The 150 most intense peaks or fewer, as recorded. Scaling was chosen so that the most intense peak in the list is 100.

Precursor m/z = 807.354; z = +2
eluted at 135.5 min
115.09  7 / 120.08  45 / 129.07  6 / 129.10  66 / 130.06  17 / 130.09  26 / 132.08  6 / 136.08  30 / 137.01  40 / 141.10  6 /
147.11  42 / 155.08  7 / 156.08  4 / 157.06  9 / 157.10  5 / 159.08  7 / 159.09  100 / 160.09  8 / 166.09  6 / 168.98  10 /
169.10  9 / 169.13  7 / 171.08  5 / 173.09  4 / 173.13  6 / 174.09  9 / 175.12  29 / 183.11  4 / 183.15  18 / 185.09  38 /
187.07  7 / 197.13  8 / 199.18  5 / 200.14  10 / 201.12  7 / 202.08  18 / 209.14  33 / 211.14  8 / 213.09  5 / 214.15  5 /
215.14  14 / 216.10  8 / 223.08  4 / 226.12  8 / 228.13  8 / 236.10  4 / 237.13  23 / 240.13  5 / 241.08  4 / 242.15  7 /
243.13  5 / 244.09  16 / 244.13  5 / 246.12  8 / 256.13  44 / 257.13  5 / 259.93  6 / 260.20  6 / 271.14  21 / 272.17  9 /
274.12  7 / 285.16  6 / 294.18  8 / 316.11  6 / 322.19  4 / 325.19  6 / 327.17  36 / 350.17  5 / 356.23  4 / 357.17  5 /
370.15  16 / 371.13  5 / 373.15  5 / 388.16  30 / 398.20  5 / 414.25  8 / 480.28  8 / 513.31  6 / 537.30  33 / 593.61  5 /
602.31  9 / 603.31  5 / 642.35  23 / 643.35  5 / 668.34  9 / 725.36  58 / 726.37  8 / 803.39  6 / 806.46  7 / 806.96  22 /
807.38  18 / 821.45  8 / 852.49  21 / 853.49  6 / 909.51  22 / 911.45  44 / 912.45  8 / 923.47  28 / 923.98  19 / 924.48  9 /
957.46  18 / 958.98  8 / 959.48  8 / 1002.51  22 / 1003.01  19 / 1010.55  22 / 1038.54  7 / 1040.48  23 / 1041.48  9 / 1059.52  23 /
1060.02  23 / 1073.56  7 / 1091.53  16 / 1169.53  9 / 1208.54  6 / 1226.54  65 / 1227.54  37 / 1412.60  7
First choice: NSWGEEWGMGGYIK
Certainty: very strong, 99%
PTMs: none
Monoisotopic mass: 1612.6980 Da
Intensity explained: 39%
Order not shown by the fragments: N1-S2, G11-Y12
Explained peaks:
147.11  y1
260.20  y2
480.28  y4
537.30  y5
668.34  y6
725.36  y7
911.45  y8
1040.48  y9
1169.53  y10
1226.54  y11
202.08  b2
388.16  b3
129.10  y1-H2O
130.09  y1-NH3
1208.54  y11-H2O
370.15  b3-H2O
371.13  b3-NH3
174.09  a2
316.11  internal GEE
136.08  immonium Y
159.09  immonium W
160.09  immonium W isotope
726.37  y7 isotope
912.45  y8 isotope
1041.48  y9 isotope
1227.54  y11 isotope

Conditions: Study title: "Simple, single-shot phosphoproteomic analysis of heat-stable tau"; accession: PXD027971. Species in the dataset: Macaca mulatta and Rattus norvegicus. The sample: material: dorsolateral prefrontal cortex; time: 15.5 years of age; age group: young; extract: heat-stable fraction, total lysate (unenriched). The protein sample was treated with trypsin for digestion. The measurements were made on Q Exactive.